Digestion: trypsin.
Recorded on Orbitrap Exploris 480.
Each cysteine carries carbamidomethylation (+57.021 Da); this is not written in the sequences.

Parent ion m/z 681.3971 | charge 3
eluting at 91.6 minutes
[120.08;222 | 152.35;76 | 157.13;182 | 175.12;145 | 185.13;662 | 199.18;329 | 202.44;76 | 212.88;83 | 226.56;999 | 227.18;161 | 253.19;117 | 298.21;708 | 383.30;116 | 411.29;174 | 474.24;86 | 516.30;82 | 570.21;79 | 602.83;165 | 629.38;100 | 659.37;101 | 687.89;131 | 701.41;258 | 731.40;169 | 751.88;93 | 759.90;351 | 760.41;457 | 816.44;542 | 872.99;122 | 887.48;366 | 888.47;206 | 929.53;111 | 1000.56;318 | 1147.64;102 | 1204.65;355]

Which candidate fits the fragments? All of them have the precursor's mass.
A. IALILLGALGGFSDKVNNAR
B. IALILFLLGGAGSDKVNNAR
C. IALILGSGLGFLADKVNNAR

Candidate C, IALILGSGLGFLADKVNNAR.

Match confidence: 99%
Fragment ions: 120.08 -> Imm-F, 157.13 -> a2, 175.12 -> y1, 185.13 -> b2, 199.18 -> internal LI-CO, 227.18 -> internal LI, 298.21 -> b3, 383.30 -> a4, 411.29 -> b4, 474.24 -> y4, 602.83 -> y11 2+, 659.37 -> y12 2+, 687.89 -> y13 2+, 701.41 -> y6, 731.40 -> y14 2+, 759.90 -> y15 2+, 760.41 -> y15 2+ 13C, 816.44 -> y7, 872.99 -> y17 2+, 887.48 -> y8, 929.53 -> y18 2+, 1000.56 -> y9, 1147.64 -> y10, 1204.65 -> y11